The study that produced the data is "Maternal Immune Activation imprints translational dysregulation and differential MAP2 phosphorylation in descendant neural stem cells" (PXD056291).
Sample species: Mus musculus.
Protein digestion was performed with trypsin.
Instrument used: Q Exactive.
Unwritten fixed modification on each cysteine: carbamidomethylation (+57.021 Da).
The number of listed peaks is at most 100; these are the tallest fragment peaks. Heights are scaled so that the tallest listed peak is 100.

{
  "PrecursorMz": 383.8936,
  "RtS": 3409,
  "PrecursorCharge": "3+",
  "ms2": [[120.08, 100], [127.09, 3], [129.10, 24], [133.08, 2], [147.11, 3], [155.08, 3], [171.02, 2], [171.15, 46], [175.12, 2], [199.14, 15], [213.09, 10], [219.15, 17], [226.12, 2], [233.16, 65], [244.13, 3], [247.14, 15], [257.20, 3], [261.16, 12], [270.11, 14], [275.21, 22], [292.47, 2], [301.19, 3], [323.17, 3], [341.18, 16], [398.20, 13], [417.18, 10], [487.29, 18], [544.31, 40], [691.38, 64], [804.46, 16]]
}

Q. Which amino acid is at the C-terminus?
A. K = lysine.

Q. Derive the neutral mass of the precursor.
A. 1148.659 Da, where the mass equals 3 times (m/z − 1.00728).

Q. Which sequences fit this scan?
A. VVFIFGPDKK, almost certain, 99%

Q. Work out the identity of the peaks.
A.
* 120.08 = immonium F
* 127.09 = int GP-CO
* 129.10 = y1-H2O+
* 147.11 = y1+
* 155.08 = int GP
* 171.15 = a2+
* 199.14 = b2+
* 213.09 = int PD
* 219.15 = int VF-CO
* 233.16 = int FI-CO
* 244.13 = int DK
* 247.14 = int VF
* 257.20 = y2-H2O+
* 261.16 = int FI
* 270.11 = int GPD
* 275.21 = y2+
* 341.18 = int PDK
* 398.20 = int GPDK
* 417.18 = int FGPD
* 487.29 = y4+
* 544.31 = y5+
* 691.38 = y6+
* 804.46 = y7+

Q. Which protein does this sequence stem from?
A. Peroxiredoxin-6 (Prdx6, O08709), residues 133 to 142.

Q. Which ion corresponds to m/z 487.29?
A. m/z 487.29 corresponds to y4+, i.e. the last 4 residues (PDKK), charge 1+.

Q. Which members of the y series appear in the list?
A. y1, y2, y4, y5, y6 and y7.

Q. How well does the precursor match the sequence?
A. The theoretical value, m/z 383.8937, yields a relative error of -0.4 ppm.